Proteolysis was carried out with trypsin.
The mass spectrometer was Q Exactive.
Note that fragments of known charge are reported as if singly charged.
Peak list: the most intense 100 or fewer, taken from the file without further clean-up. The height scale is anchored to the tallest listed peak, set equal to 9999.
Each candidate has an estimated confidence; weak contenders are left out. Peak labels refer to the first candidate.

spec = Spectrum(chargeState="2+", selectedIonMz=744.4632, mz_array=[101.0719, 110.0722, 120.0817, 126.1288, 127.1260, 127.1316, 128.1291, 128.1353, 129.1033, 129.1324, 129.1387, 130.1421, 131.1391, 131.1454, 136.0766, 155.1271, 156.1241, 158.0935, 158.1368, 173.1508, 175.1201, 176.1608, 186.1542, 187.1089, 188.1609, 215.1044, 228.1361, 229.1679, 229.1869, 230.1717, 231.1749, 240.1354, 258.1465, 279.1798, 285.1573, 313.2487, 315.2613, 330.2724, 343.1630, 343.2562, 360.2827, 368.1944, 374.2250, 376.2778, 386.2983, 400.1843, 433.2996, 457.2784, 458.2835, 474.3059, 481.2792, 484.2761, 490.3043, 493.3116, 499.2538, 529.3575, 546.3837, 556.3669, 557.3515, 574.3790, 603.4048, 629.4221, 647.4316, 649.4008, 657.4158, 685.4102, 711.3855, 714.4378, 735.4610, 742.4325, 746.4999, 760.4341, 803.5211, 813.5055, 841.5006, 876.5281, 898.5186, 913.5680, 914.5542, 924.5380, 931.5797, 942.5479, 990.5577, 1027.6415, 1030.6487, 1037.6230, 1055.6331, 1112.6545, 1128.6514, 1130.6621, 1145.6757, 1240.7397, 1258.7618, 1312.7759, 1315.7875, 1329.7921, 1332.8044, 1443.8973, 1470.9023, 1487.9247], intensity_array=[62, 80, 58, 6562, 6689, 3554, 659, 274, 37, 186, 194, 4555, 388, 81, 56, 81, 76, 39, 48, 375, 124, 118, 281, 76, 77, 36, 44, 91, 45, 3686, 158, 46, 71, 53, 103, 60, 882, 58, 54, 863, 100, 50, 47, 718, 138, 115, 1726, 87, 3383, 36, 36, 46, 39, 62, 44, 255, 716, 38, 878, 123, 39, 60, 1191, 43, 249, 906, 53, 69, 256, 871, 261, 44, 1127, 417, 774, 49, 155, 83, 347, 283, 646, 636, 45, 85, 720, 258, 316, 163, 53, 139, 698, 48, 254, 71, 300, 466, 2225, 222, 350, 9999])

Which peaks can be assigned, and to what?
376.2778 (y1 +K[+229.1629]), 433.2996 (y2 +G), 546.3837 (y3 +I), 647.4316 (y4 +T), 746.4999 (y5 +V), 803.5211 (y6 +G), 931.5797 (y7 +Q), 1030.6487 (y8 +V), 1145.6757 (y9 +D), 343.2562 (b1 +[+229.1629]-I), 458.2835 (b2 +D), 557.3515 (b3 +V), 685.4102 (b4 +Q), 742.4325 (b5 +G), 841.5006 (b6 +V), 942.5479 (b7 +T), 1055.6331 (b8 +I), 1112.6545 (b9 +G), 629.4221 (y4-H2O), 913.5680 (y7-H2O), 914.5542 (y7-NH3), 1128.6514 (y9-NH3), 924.5380 (b7-H2O), 1037.6230 (b8-H2O), 315.2613 (a1), 529.3575 (a3), 657.4158 (a4), 714.4378 (a5), 813.5055 (a6), 1027.6415 (a8), 735.4610 (p-H2O^2), 1487.9247 (p), 187.1089 (int. DV-CO), 215.1044 (int. DV), 228.1361 (int. VQ), 240.1354 (int. GVT-H2O), 258.1465 (int. GVT), 285.1573 (int. VQG), 343.1630 (int. DVQ), 400.1843 (int. DVQG), 101.0719 (Q immonium), 230.1717 (tag ion), 126.1288 (tag reporter), 127.1260 (tag reporter), 127.1316 (tag reporter), 128.1291 (tag reporter), 128.1353 (tag reporter), 129.1324 (tag reporter), 129.1387 (tag reporter), 130.1421 (tag reporter), 131.1391 (tag reporter), 131.1454 (tag reporter), 231.1749 (tag ion 13C)

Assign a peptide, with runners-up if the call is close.
[+229.1629]-IDVQGVTIGK[+229.1629] (prob. 99%)

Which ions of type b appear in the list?
b1, b2, b3, b4, b5, b6, b7, b8 and b9.